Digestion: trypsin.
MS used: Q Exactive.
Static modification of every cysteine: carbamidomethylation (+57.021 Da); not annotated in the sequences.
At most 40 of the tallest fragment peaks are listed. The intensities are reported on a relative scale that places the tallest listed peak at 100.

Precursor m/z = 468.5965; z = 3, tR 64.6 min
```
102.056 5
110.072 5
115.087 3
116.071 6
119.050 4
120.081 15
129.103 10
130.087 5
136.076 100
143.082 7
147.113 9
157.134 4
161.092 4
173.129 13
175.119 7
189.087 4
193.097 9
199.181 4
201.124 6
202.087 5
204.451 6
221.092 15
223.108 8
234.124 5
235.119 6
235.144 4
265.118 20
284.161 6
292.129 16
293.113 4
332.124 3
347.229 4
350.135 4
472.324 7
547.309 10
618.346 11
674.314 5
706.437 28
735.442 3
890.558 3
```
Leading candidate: STILSANVAAESLK
ID confidence: very likely
PTMs: none | Formula: C60H106N16O22 | Mass error: +0.6 ppm | Share of listed intensity explained: 17% | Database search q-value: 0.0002
Interpreted peaks: {"y1": 147.113, "y3": 347.229, "y5": 547.309, "y6": 618.346, "b2": 189.087, "y1-H2O": 129.103, "y1-NH3": 130.087, "b3-H2O": 284.161, "a2": 161.092, "immonium E": 102.056}